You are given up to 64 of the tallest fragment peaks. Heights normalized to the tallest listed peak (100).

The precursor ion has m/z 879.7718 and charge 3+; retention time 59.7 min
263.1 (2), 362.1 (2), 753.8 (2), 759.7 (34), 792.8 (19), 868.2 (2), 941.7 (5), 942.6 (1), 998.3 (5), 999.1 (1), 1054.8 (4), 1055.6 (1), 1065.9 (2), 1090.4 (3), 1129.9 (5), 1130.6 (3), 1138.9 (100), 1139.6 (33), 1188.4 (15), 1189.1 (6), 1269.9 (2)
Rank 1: VYVPALIFGQLLTSSNYDDDEKK with a sodium ion in place of a proton (+21.982 Da); the site is not settled
P(correct): 0.40
Observed mass: 2636.294 Da
Labelled peaks:
* 1138.9 = y20^2+
* 759.7 = y20^3+
* 792.8 = y21^3+
* 1188.4 = y21^2+
* 998.3 = y17^2+
* 941.7 = y16^2+
* 1054.8 = y18^2+
* 1090.4 = y19^2+
* 868.2 = y15^2+
* 1269.9 = y22^2+
* 263.1 = b2
* 362.1 = b3

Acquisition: The origin of the sample is Homo sapiens. Recorded for this sample: strain: HEK293 (protein source); material: recombinant deubiquitinated TOP2B protein, gel band; treatment: none (ERK storage buffer); method: nano C18 LC-MS/MS, LTQ-Orbitrap Velos Pro, CID top-10. Digested with trypsin. Method used for fragmentation: CID. Expect fragment mass errors of up to 0.5 m/z.